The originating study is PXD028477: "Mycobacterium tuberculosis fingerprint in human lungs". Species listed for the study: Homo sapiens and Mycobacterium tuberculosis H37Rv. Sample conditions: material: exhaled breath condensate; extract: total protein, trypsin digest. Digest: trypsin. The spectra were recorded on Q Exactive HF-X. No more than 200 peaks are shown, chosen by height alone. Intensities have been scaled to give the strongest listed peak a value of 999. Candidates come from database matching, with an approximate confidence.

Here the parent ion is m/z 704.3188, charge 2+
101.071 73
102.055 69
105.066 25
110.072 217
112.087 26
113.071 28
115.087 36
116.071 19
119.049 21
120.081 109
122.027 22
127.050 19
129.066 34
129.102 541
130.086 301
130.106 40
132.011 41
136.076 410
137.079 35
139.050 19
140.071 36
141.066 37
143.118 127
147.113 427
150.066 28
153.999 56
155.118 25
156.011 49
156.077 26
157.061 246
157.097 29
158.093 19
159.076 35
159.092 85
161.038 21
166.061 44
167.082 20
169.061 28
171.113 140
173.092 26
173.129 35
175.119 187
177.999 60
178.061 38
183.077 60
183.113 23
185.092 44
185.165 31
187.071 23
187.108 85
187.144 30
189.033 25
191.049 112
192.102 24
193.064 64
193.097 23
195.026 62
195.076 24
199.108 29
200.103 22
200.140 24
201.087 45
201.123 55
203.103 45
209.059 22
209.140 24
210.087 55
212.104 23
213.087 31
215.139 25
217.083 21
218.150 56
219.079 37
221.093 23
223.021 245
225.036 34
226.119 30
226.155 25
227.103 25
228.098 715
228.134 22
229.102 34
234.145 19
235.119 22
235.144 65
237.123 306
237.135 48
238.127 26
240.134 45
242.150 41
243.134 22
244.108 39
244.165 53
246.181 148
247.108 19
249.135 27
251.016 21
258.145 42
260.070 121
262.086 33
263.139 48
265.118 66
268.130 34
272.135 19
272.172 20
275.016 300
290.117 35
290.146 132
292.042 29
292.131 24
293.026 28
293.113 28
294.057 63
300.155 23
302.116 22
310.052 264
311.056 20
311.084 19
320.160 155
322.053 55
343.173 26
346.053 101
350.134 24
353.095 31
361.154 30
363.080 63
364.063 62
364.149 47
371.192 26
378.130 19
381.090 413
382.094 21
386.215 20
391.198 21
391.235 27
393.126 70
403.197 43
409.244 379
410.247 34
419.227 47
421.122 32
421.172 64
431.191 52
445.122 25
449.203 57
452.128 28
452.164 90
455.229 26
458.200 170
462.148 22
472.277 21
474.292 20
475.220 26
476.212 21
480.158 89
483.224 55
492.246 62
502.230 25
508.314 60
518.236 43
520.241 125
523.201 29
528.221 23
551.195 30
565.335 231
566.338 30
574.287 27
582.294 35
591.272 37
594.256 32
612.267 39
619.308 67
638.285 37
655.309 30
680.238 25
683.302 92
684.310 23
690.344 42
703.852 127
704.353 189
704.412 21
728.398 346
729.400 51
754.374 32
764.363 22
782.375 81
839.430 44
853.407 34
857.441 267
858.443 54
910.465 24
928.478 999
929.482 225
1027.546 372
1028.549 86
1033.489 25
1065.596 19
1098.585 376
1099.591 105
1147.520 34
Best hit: SC(cys)AVAEYGVYVK (90%)
Modified residues: cysteinylation on C2; Formula: C61H94N14O20S2; Calculated mass: 1406.6210 Da; Bonds covered: 10 of 11; Residues the ladder does not order: S1-C2
What each peak is: 102.055 [immonium E]; 129.102 [y1-H2O+]; 130.086 [y1-NH3+]; 130.106 [y1-H2O+ M+1]; 136.076 [immonium Y]; 137.079 [immonium Y M+1]; 143.118 [AV-CO internal]; 147.113 [y1+]; 157.097 [GV internal]; 171.113 [AV internal]; 173.092 [AE-CO internal]; 183.077 [AE-H2O internal]; 193.097 [YG-CO internal]; 201.087 [AE internal]; 221.093 [YG internal]; 235.144 [VY-CO internal]; 242.150 [AVA internal]; 246.181 [y2+]; 263.139 [VY internal]; 265.118 [EY-CO internal]; 292.042 [b2-H2O+]; 293.113 [EY internal]; 294.057 [C(cys)A internal]; 300.155 [VAE internal]; 310.052 [b2+]; 311.056 [b2+ M+1]; 320.160 [YGV internal]; 350.134 [EYG internal]; 353.095 [a3+]; 363.080 [b3-H2O+]; 364.149 [AEY internal]; 371.192 [AVAE internal]; 381.090 [b3+]; 382.094 [b3+ M+1]; 391.235 [y3-H2O+]; 393.126 [C(cys)AV internal]; 409.244 [y3+]; 410.247 [y3+ M+1]; 419.227 [GVYV internal]; 421.172 [AEYG internal]; 449.203 [EYGV internal]; 452.164 [a4+]; 462.148 [b4-H2O+]; 480.158 [b4+]; 483.224 [YGVY internal]; 508.314 [y4+]; 523.201 [a5+]; 551.195 [b5+]; 565.335 [y5+]; 566.338 [y5+ M+1]; 680.238 [b6+]; 728.398 [y6+]; 729.400 [y6+ M+1]; 839.430 [y7-H2O+]; 857.441 [y7+]; 858.443 [y7+ M+1]; 910.465 [y8-H2O+]; 928.478 [y8+]; 929.482 [y8+ M+1]; 1027.546 [y9+]; 1028.549 [y9+ M+1]; 1098.585 [y10+]; 1099.591 [y10+ M+1]